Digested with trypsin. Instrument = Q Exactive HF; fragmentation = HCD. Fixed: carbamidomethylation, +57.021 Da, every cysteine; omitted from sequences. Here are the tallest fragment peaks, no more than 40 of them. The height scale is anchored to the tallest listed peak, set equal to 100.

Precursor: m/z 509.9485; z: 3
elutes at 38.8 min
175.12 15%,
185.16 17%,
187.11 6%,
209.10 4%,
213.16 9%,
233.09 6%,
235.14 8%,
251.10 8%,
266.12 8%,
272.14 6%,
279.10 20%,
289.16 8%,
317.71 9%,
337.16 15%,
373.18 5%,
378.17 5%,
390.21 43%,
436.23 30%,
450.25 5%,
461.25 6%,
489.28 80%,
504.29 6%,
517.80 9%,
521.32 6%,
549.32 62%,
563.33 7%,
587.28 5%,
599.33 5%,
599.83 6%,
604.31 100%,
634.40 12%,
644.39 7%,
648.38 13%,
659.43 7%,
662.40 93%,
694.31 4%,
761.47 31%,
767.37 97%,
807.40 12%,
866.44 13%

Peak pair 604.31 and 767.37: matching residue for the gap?
The residue matching the gap of 163.06 is tyrosine (Y), residue mass 163.06.

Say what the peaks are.
175.12: y1, 185.16: int. VL-CO, 209.10: int. AH, 213.16: int. VL, 251.10: int. YD-CO, 266.12: b3, 272.14: y2-NH3, 279.10: int. YD, 289.16: y2, 337.16: b4, 373.18: y3-NH3, 378.17: int. VYD, 390.21: y3, 436.23: b5, 489.28: y4, 521.32: a6, 549.32: b6, 587.28: y5-NH3, 604.31: y5, 634.40: a7, 644.39: b7-H2O, 662.40: b7, 761.47: b8, 767.37: y6, 866.44: y7

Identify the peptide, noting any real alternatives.
GAHAVLLVYDVTNR (confident, 99%)